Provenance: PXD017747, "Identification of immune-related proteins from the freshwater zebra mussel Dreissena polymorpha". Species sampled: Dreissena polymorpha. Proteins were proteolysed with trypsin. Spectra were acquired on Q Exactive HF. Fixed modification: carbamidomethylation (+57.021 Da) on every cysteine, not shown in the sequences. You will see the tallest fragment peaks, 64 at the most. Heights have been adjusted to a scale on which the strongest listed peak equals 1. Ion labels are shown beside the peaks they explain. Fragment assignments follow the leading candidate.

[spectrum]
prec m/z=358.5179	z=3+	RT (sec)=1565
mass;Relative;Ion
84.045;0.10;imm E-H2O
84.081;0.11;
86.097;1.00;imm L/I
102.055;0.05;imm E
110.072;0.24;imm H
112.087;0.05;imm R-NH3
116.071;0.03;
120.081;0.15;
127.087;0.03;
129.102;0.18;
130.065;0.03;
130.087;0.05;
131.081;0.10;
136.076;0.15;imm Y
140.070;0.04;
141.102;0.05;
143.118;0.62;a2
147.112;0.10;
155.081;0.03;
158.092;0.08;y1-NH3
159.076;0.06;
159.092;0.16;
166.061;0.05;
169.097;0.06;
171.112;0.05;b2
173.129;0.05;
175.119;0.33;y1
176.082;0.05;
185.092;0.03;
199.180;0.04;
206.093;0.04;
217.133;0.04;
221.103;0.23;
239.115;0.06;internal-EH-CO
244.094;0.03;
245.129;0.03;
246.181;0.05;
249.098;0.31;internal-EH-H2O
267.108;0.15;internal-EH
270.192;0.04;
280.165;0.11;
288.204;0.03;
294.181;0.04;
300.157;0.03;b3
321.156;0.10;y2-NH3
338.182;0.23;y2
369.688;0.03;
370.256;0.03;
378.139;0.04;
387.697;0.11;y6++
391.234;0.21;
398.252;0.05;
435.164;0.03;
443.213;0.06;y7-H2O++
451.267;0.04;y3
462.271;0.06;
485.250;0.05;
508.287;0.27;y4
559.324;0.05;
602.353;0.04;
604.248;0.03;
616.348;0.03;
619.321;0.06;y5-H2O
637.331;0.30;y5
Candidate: GLEHEGIYR
Est. probability: 0.99
Theoretical neutral mass: 1072.5302 Da; Error: +1.6 ppm; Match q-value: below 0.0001; Protein's organism: Dreissena polymorpha; Precursor neutral mass: 1072.532 Da